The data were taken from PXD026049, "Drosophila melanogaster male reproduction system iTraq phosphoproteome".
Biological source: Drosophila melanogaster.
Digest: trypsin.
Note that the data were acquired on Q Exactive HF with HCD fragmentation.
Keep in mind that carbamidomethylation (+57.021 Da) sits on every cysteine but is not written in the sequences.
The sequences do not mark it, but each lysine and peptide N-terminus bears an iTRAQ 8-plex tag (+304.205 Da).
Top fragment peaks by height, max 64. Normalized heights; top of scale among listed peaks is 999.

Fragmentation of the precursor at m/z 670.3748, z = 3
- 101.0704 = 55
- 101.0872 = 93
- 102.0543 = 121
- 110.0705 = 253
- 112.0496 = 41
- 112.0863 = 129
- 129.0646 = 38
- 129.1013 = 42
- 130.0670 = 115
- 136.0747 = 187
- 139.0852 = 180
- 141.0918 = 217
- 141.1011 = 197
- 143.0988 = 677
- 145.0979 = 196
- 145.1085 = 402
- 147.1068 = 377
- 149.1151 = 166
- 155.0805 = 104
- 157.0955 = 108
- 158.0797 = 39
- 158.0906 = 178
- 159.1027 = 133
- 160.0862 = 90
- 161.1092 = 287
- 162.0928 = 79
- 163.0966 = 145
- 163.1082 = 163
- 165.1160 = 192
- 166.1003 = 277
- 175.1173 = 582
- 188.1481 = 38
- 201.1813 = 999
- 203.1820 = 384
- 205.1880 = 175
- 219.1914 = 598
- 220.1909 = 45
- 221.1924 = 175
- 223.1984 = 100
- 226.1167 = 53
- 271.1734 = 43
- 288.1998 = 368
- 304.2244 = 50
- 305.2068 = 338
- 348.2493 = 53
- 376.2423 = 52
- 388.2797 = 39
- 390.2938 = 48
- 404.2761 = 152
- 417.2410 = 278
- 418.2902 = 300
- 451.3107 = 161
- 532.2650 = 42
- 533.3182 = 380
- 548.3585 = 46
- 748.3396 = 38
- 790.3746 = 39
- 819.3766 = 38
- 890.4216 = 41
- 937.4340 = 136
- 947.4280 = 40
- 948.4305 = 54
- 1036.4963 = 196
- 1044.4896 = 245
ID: IDKPGAASEDELR [high, 99%]
PTMs: only the fixed ones; Formula: C72[13C]14H145N23[15N]2O29; Mass error: -1.2 ppm; Cleavages seen: 10 of 12; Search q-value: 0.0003; Taxon: Drosophila melanogaster; Observed mass: 2008.103 Da; Stretches of unproven order: G5-A6, S8-E9
Peaks accounted for: 175.1173 y1; 533.3182 b2; 288.1998 y2; 305.2068 whole tag; 418.2902 b1; 417.2410 y3; 1044.4896 y10; 158.0906 y1-NH3; 112.0863 Imm-R-NH3; 102.0543 Imm-E; 226.1167 int. PGA; 390.2938 a1; 271.1734 y2-NH3; 532.2650 y4; 947.4280 y9; 819.3766 y7; 748.3396 y6